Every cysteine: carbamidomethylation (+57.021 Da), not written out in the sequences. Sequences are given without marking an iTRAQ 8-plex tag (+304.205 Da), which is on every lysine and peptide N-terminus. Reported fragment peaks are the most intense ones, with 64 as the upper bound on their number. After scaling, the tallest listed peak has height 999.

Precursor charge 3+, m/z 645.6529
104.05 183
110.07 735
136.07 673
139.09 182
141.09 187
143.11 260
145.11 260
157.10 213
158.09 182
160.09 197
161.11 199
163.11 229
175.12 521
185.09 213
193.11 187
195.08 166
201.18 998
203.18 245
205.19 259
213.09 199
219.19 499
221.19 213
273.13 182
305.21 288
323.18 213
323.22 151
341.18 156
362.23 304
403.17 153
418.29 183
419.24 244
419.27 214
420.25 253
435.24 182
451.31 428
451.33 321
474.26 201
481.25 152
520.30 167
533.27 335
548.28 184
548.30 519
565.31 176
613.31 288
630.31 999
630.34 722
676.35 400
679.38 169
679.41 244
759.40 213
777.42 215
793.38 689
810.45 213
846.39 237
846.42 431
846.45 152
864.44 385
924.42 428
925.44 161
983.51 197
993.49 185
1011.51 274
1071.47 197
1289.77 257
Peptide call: GGEQTSFMYPSGVDR (90%)
PTMs: only the fixed ones; Theoretical neutral mass: 1933.9147 Da; Organism: Arachis hypogaea; Measured neutral mass: 1933.937 Da
Fragment assignments:
mz,ion
175.12,y1+
533.27,y5+
630.31,y6+
793.38,y7+
924.42,y8+
1071.47,y9+
362.23,b1+
548.30,b3+
676.35,b4+
777.42,b5+
864.44,b6+
1011.51,b7+
158.09,y1-NH3+
759.40,b5-H2O+
846.42,b6-H2O+
993.49,b7-H2O+
520.30,a3+
983.51,a7+
341.18,PSGV internal
136.07,immonium Y
305.21,intact tag

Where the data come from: organism=Arachis hypogaea. Sample conditions: run type: fraction series; material: shell; extract: high-pH reversed-phase peptide fraction; itraq channels: mixed treatment conditions. enzyme=trypsin. MS used: TripleTOF 5600.